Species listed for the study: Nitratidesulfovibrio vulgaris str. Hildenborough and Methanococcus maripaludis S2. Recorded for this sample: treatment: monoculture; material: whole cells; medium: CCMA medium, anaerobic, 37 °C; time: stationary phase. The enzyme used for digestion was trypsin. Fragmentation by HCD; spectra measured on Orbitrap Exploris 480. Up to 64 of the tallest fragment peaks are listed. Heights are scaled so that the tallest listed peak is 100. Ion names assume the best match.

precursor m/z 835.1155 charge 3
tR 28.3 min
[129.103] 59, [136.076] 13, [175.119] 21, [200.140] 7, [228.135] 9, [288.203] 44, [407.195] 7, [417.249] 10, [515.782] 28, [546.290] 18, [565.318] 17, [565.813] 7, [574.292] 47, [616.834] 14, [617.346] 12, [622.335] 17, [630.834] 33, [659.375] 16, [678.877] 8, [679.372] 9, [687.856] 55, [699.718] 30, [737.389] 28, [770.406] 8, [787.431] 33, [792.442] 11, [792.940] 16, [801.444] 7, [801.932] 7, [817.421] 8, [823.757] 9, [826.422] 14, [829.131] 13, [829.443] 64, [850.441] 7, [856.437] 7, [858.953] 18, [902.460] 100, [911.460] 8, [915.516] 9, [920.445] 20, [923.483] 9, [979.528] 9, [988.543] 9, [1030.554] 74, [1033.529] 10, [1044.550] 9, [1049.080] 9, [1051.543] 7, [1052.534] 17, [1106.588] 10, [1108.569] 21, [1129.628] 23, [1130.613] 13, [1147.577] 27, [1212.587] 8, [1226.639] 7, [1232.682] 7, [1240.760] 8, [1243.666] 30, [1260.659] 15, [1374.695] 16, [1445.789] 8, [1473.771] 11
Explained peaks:
m/z 136.076: immonium Y
m/z 175.119: y1
m/z 200.140: int. IN-CO
m/z 228.135: int. IN
m/z 288.203: y2
m/z 407.195: b3
m/z 417.249: y3
m/z 515.782: y8++
m/z 546.290: y4
m/z 565.318: y9++
m/z 574.292: b9++
m/z 622.335: y10++
m/z 630.834: b10++
m/z 659.375: y5
m/z 678.877: y11++
m/z 687.856: b11++
m/z 699.718: y17+++
m/z 737.389: b12++
m/z 770.406: y6-NH3
m/z 787.431: y6
m/z 792.442: y13++
m/z 792.940: y13++ isotope
m/z 801.444: b13++
m/z 829.443: parent-NH3+++
m/z 850.441: b14-NH3++
m/z 858.953: b14++
m/z 902.460: y7
m/z 920.445: b7
m/z 979.528: b16++
m/z 1030.554: y8
m/z 1033.529: b8
m/z 1049.080: y17++
m/z 1106.588: y18++
m/z 1108.569: b18++
m/z 1129.628: y9
m/z 1147.577: b9
m/z 1226.639: y10-NH3
m/z 1243.666: y10
m/z 1260.659: b10
m/z 1374.695: b11
m/z 1473.771: b12
Candidate sequences:
* YKDLREDININVKDQIEEIR | 0.95
Calculated mass: 2502.3078 Da
Mass error: +6.7 ppm
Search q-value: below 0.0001
Protein match: Phosphoserine phosphatase (MMP0542, Q6LZT1)